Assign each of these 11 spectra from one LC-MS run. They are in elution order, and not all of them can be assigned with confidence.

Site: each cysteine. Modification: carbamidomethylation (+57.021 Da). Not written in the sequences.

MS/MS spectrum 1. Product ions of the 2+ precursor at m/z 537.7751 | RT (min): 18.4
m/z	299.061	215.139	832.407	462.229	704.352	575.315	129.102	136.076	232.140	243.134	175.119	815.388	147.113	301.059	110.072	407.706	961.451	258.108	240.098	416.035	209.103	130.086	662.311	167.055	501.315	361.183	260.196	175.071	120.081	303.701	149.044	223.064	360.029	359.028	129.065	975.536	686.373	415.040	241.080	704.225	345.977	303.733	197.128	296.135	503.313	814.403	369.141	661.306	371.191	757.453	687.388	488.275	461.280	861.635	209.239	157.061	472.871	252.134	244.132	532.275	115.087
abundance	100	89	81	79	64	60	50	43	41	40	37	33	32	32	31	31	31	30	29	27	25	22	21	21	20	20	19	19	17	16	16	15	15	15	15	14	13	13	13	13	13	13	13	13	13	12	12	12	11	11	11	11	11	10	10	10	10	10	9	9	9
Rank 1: LEQELTEGR, probability 99%
Error: +0.3 ppm
Marked peaks: y1 at 175.119, y2 at 232.140, y3 at 361.183, y4 at 462.229, y5 at 575.315, y6 at 704.352, y7 at 832.407, y8 at 961.451, b2 at 243.134, b3 at 371.191, y7-H2O at 814.403, y7-NH3 at 815.388, y7-H2O^2 at 407.706, a2 at 215.139, EQ-H2O internal at 240.098, EQ internal at 258.108

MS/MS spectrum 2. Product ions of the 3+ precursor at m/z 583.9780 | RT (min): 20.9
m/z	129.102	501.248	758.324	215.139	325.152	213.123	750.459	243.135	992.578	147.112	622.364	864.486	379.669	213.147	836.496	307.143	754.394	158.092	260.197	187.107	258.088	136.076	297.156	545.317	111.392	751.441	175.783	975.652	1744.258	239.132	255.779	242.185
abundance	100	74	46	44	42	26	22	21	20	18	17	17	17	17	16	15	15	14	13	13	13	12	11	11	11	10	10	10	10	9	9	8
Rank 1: IEPRGPTIKPCPPCK, probability 99%
Error: +3.2 ppm
Marked peaks: y1 at 147.112, y2 at 307.143, y4 at 501.248, y6 at 758.324, y6^2 at 379.669, y13^2 at 754.394, b2 at 243.135, b8 at 864.486, b9 at 992.578, b10^2 at 545.317, y1-H2O at 129.102, a2 at 215.139, a8 at 836.496, IK internal at 242.185, PC internal at 258.088, PRGPTI internal at 622.364

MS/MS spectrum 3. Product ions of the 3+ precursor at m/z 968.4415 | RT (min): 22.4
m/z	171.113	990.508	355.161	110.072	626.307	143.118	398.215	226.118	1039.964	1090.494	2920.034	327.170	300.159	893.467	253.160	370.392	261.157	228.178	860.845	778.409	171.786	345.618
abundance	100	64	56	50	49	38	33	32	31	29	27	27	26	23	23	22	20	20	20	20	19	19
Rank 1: VAEPGAEATSSTGEESGSEHPPAVPMHNK, probability 90%
Error: -0.4 ppm
Marked peaks: y2 at 261.157, y3 at 398.215, y5 at 626.307, y8 at 893.467, y9 at 990.508, b2 at 171.113, b3 at 300.159, a2 at 143.118, PGA internal at 226.118, AEPG internal at 355.161, Imm-H at 110.072

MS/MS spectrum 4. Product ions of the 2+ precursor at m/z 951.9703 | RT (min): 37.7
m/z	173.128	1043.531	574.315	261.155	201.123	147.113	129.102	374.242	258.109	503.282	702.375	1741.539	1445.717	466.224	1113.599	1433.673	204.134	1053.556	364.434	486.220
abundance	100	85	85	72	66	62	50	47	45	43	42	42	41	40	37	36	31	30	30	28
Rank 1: SLQESDSINNLQAELNK, probability 99%
Error: -3.7 ppm
Marked peaks: y1 at 147.113, y2 at 261.155, y3 at 374.242, y4 at 503.282, y5 at 574.315, y6 at 702.375, y9 at 1043.531, y13 at 1445.717, b2 at 201.123, y1-H2O at 129.102, a2 at 173.128, QE internal at 258.109

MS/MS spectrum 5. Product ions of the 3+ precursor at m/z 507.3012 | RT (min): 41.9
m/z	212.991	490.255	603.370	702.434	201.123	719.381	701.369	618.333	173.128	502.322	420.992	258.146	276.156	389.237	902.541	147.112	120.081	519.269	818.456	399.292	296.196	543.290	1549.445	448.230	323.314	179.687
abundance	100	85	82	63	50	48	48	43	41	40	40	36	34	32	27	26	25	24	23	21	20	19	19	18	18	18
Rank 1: TVRFGGTVTEVLLK, probability 90%
Error: +3.1 ppm
Marked peaks: y1 at 147.112, y6 at 702.434, y8 at 902.541, b2 at 201.123, b6 at 618.333, b7 at 719.381, b8 at 818.456, b7-H2O at 701.369, a2 at 173.128, GTV internal at 258.146, Imm-F at 120.081

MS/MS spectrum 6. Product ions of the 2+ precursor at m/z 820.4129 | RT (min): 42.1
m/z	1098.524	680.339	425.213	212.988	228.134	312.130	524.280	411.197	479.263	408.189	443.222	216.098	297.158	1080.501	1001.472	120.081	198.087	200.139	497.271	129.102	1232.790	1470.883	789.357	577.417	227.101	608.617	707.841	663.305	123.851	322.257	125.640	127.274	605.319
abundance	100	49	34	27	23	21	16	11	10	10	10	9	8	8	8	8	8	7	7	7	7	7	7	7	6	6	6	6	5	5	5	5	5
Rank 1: LNNTVPSSFPSWYK, probability 90%
Error: +4.3 ppm
Marked peaks: y5 at 680.339, y8 at 1001.472, y9 at 1098.524, b2 at 228.134, b4 at 443.222, y1-H2O at 129.102, b4-H2O at 425.213, b5-H2O at 524.280, a2 at 200.139, NT-H2O internal at 198.087, NT internal at 216.098, Imm-F at 120.081

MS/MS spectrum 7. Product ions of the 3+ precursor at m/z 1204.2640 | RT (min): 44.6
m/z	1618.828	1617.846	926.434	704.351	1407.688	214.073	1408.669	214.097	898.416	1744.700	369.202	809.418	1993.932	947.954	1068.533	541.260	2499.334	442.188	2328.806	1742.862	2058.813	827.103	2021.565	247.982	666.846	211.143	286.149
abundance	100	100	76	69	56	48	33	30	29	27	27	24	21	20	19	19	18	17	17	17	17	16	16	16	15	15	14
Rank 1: ERPESPMVPSEQVVEEAVPLPPQALTTSQDGHR, probability 60%; else none of these, probability 40%
Marked peaks: y3 at 369.202, y13 at 1407.688, y13^2 at 704.351, y15 at 1617.846, y15^2 at 809.418, b2 at 286.149, b8 at 926.434, b17^2 at 947.954, b18 at 1993.932, PL internal at 211.143, PSEQ internal at 442.188, PSEQV internal at 541.260

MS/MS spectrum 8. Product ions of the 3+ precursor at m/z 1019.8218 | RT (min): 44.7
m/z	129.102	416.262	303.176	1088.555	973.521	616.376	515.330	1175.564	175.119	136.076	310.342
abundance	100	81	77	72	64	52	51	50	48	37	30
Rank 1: IKPLQSPAEFSVYCDM[+15.9949]SDGGGWTVIQR, probability 85%; else none of these, probability 15%
Error: +2.1 ppm
Marked peaks: y1 at 175.119, y2 at 303.176, y3 at 416.262, y4 at 515.330, y5 at 616.376, y9 at 973.521, y10 at 1088.555, y11 at 1175.564, Imm-Y at 136.076

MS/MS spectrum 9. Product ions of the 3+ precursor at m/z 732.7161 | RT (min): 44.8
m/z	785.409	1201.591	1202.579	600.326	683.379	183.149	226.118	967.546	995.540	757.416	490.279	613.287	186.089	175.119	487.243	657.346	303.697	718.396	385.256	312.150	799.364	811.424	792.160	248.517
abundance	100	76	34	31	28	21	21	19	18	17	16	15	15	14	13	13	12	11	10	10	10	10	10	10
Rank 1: RAMAGLGQPLPQEELDAMIR, probability 90%
Error: +3.4 ppm
Marked peaks: y1 at 175.119, y4 at 490.279, y6 at 718.396, y10 at 1201.591, b5 at 487.243, b6 at 600.326, b7 at 657.346, b8 at 785.409, b10 at 995.540, a8 at 757.416, a10 at 967.546, QP internal at 226.118

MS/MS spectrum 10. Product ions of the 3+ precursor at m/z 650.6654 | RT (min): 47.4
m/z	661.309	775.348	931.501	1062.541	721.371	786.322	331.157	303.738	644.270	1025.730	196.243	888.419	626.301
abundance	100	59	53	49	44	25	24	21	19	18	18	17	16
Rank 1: HPLMELPLMINPTGCAR, probability 90%
Error: +3.0 ppm
Marked peaks: y6 at 661.309, y6^2 at 331.157, y7 at 775.348, y8 at 888.419, b6 at 721.371, b8 at 931.501, b9 at 1062.541, y6-NH3 at 644.270

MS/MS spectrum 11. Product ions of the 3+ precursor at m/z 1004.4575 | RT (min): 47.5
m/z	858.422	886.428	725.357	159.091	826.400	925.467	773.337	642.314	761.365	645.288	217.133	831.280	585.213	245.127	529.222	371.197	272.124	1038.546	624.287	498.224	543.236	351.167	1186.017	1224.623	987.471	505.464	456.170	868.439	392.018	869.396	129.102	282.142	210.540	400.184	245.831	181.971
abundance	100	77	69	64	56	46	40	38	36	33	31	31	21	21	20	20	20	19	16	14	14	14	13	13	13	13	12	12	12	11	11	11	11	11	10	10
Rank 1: VGDQELPDQDEMDLSDWLVTPQESHK, probability 90%
Error: +0.2 ppm
Marked peaks: y3 at 371.197, y6 at 725.357, y7 at 826.400, y8 at 925.467, y9 at 1038.546, y10 at 1224.623, b3 at 272.124, b4 at 400.184, b5 at 529.222, b6 at 642.314, b6-H2O at 624.287, a2 at 129.102, PDQD internal at 456.170, PDQDE internal at 585.213, Imm-W at 159.091

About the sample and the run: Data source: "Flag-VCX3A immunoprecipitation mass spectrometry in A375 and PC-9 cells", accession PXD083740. Material from Homo sapiens was analysed. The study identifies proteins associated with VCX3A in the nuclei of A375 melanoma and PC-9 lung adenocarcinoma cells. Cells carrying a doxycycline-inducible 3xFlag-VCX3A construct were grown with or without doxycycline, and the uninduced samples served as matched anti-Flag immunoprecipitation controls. The sample: material: nuclear extract; genotype: doxycycline-inducible 3xFlag-VCX3A; extract: anti-Flag immunoprecipitate. Protease: trypsin. Spectra were recorded on Q Exactive HF using HCD fragmentation.